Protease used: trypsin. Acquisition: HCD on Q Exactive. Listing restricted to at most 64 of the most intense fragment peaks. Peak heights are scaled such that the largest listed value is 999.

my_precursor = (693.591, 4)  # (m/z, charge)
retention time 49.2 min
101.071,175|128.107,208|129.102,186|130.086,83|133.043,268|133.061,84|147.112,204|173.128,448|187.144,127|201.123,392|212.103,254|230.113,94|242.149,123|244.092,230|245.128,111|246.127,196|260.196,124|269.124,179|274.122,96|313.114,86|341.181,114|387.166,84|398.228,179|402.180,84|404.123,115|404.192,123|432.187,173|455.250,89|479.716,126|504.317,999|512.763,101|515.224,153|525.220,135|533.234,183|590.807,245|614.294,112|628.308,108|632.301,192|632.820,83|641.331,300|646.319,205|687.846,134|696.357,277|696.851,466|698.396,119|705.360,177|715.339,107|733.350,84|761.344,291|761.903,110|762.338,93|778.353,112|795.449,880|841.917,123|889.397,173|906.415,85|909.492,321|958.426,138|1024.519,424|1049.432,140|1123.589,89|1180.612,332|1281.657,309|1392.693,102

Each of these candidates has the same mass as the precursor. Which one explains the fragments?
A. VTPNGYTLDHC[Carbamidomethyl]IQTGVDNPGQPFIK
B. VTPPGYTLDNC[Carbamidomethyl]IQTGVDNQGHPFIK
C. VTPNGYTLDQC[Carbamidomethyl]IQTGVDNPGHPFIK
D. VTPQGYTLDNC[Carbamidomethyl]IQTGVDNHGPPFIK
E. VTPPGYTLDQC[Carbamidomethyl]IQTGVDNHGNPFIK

Chosen: C (VTPNGYTLDQC[Carbamidomethyl]IQTGVDNPGHPFIK). Counting the matched b and y ions gives 6 for A, 5 for B, 21 for C, 19 for D and 4 for E.

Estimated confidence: 99%
Assignments: 147.112 is y1 +K, 260.196 is y2 +I, 504.317 is y4 +PF, 698.396 is y6 +GH, 795.449 is y7 +P, 398.228 is y7++, 909.492 is y8 +N, 455.250 is y8++, 1024.519 is y9 +D, 512.763 is y9++, 1123.589 is y10 +V, 1180.612 is y11 +G, 590.807 is y11++, 1281.657 is y12 +T, 641.331 is y12++, 705.360 is y13++ +Q, 761.903 is y14++ +I, 841.917 is y15++ +C[Carbamidomethyl], 201.123 is b2 +VT, 632.301 is b6, 733.350 is b7 +T, 129.102 is y1-H2O, 130.086 is y1-NH3, 632.820 is y12-NH3++, 1392.693 is y13-NH3, 696.357 is y13-H2O++, 696.851 is y13-NH3++, 614.294 is b6-H2O, 715.339 is b7-H2O, 173.128 is a2, 212.103 is internal PN, 230.113 is internal QT, 242.149 is internal IQ, 244.092 is internal DQ, 245.128 is internal PF, 246.127 is internal C[Carbamidomethyl]I-CO, 269.124 is internal PNG, 274.122 is internal C[Carbamidomethyl]I, 402.180 is internal QC[Carbamidomethyl]I, 404.123 is internal DQC[Carbamidomethyl], 432.187 is internal PNGY, 533.234 is internal PNGYT, 646.319 is internal PNGYTL, 101.071 is Q immonium, 133.043 is C(cam) immonium